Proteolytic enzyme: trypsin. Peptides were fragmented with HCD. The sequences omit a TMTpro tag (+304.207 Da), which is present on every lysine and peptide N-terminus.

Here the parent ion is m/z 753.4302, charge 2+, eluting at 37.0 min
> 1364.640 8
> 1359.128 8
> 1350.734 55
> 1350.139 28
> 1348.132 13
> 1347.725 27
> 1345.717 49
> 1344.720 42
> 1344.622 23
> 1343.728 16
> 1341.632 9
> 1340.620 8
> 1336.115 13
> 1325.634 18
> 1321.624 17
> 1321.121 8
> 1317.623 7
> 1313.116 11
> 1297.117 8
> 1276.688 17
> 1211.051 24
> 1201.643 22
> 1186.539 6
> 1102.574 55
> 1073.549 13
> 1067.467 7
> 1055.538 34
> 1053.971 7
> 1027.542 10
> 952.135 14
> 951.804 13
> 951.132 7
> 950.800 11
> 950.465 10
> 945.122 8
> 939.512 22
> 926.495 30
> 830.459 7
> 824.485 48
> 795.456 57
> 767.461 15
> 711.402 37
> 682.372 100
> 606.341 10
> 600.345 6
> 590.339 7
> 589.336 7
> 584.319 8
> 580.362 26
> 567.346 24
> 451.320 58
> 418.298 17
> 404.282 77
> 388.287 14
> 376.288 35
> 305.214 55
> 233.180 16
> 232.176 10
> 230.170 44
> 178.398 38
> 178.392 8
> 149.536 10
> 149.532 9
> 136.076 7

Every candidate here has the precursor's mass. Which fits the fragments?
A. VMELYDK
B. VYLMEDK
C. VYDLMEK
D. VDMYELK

C

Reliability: 0.99
Peak labels: 682.372 b3+, 404.282 b1+, 451.320 y1+, 795.456 b4+, 305.214 whole tag, 1102.574 y6+, 824.485 y4+, 711.402 y3+, 376.288 a1+, 1055.538 b6+, 926.495 b5+, 580.362 y2+, 567.346 b2+, 939.512 y5+, 767.461 a4+, 1027.542 a6+, 136.076 Y immonium